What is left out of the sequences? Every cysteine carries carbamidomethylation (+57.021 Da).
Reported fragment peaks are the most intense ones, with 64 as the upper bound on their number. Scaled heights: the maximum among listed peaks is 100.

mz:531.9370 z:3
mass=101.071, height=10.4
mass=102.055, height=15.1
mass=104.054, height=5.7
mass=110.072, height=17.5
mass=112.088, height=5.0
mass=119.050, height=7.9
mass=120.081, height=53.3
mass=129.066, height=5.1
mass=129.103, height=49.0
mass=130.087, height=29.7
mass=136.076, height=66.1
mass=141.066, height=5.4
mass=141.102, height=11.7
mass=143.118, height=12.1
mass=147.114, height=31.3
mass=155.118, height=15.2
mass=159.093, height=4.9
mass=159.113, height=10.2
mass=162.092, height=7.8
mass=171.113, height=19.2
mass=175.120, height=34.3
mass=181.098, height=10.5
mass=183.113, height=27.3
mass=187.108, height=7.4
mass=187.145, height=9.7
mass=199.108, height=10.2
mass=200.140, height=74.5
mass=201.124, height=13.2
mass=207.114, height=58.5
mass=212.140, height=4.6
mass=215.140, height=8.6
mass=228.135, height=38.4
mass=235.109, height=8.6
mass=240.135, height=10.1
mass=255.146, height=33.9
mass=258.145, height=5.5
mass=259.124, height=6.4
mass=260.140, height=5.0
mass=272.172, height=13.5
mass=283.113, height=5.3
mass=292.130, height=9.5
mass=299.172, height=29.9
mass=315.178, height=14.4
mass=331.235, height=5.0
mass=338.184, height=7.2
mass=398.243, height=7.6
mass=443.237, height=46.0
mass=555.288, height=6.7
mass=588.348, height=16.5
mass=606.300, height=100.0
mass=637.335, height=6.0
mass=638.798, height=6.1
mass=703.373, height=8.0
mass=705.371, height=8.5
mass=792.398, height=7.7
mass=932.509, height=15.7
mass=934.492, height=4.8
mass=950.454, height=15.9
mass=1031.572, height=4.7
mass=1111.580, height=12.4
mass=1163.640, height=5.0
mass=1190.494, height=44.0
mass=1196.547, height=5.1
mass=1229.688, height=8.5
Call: NIAVSSTESVYGNPR
Est. probability: 99%
Close rivals: nothing close
Modifications: none; Calculated mass: 1592.7794 Da; Error: +6.1 ppm; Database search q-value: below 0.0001; Protein: Dipeptidase (HMPREF9195_01926, A0AA87NL07); Observed mass: 1592.789 Da
Assigned peaks: 606.300 (y5); 200.140 (a2); 136.076 (imm Y); 443.237 (y4); 228.135 (b2); 175.120 (y1); 255.146 (y2-17); 299.172 (b3); 171.113 (int. AV); 102.055 (imm E); 272.172 (y2); 143.118 (int. AV-28); 159.113 (int. VS-28); 240.135 (int. AVS-18); 705.371 (y6); 792.398 (y7); 398.243 (b4); 187.108 (int. VS); 258.145 (int. AVS); 1196.547 (y11); 112.088 (imm R-17)

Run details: Experimental condition: material: cell pellet. Protease used: trypsin. The experiment used Q Exactive as its mass spectrometer.